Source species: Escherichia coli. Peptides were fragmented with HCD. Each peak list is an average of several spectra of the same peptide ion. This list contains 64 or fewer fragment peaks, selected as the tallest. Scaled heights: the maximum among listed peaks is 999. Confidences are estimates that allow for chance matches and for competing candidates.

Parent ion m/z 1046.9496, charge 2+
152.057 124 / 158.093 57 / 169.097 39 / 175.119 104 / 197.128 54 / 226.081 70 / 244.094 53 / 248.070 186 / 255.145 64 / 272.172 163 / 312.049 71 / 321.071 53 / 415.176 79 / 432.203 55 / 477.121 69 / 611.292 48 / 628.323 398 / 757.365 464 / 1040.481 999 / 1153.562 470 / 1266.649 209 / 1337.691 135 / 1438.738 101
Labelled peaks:
y(1)	175.119
y(2)	272.172
y(3)	432.203
y(5)	628.323
y(6)	757.365
y(9)	1040.481
y(10)	1153.562
y(11)	1266.649
y(12)	1337.691
y(13)	1438.738
b(2)	248.070
y(1)-NH3	158.093
y(2)-NH3	255.145
y(3)-NH3	415.176
y(5)-NH3	611.292
b(4)-H2O	477.121
int. PA	169.097
int. PV	197.128
int. C[Carbamidomethyl]C[Carbamidomethyl]	321.071
Likeliest peptide: SC[Carbamidomethyl]SC[Carbamidomethyl]C[Carbamidomethyl]TAILPADEPVC[Carbamidomethyl]PR (confidence 99%)
Share of listed intensity explained: 92%
Cleavages seen: 11 of 17
Species: Escherichia coli
Order not shown by the fragments: S1-C2, S3-C5, P10-D12, P14-V15